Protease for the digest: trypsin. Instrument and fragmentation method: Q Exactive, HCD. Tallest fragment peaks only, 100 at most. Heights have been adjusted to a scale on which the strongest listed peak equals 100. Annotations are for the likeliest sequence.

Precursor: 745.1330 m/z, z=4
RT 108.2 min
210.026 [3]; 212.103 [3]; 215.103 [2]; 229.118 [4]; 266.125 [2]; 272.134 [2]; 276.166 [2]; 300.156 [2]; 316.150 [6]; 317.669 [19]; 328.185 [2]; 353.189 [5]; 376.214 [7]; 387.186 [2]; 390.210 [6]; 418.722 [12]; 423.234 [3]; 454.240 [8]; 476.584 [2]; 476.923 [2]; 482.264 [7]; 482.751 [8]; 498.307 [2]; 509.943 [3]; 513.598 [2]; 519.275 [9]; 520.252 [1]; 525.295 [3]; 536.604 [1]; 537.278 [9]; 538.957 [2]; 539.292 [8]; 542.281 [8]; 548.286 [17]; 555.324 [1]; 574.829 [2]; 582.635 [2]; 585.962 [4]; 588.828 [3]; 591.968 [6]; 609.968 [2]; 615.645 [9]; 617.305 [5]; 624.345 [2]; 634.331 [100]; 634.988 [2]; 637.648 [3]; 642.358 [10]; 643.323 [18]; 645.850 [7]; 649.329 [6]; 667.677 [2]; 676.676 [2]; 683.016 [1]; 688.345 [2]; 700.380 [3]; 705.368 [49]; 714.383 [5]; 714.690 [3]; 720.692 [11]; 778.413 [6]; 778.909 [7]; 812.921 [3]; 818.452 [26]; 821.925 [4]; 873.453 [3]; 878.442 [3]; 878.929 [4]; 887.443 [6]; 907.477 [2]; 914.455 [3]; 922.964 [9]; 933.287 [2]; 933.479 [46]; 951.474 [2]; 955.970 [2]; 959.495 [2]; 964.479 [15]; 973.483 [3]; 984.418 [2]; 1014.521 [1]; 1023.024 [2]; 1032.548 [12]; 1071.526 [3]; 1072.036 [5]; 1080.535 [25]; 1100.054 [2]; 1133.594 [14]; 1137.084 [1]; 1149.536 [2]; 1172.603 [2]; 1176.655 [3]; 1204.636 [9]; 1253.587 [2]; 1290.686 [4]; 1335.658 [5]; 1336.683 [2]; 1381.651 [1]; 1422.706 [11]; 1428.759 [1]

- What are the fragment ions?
  y2 +TR = 276.166; y3 +F = 423.234; y4 +N = 537.278; y5 +P = 634.331; y5++ = 317.669; y6 +A = 705.368; y6++ = 353.189; y7 +I = 818.452; y8 +D = 933.479; y9 +V = 1032.548; y10 +T = 1133.594; y11 +A = 1204.636; y12 +M = 1335.658; y13 +S = 1422.706; y20+++ = 714.690; y21++ +G = 1100.054; b2 +DR = 272.134; b4 +IL = 498.307; b5 +G = 555.324; b6 +S = 642.358; b7++ +H = 390.210; b8++ +G = 418.722; b9 +A = 907.477; b9++ = 454.240; b10++ +G = 482.751; b11++ +L = 539.292; b12 +V = 1176.655; b12++ = 588.828; b13 +N = 1290.686; b13++ = 645.850; b14++ +H = 714.383; b14+++ = 476.584; b15++ +Q = 778.413; b15+++ = 519.275; b16++ +S = 821.925; b16+++ = 548.286; b17++ +M = 887.443; b17+++ = 591.968; b18++ +A = 922.964; b18+++ = 615.645; b19++ +T = 973.483; b19+++ = 649.329; b20++ +V = 1023.024; b21++ +D = 1080.535; b21+++ = 720.692; b22++ +I = 1137.084; b23++ +A = 1172.603; y4-NH3 = 520.252; y5-NH3 = 617.305; y6-NH3 = 688.345; b6-H2O = 624.345; b16-H2O++ = 812.921; b17-H2O++ = 878.442; b17-NH3++ = 878.929; b18-NH3++ = 914.455; b21-NH3++ = 1072.036; int. PN = 212.103; int. VD = 215.103; int. DI = 229.118; int. HQ = 266.125; int. DIA = 300.156; int. TVD = 316.150; int. VDI = 328.185; int. ATVD = 387.186; b15++ 13C = 778.909

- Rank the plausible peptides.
  DRILGSHGAGLVNHQSMATVDIAPNFTR (99%)

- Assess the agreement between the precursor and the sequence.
  Calc. m/z 745.1320, error +1.4 ppm.

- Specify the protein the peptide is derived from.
  Uncharacterized protein (LtaPh_2706400, A0A640KK59, Leishmania tarentolae), residues 39 to 66.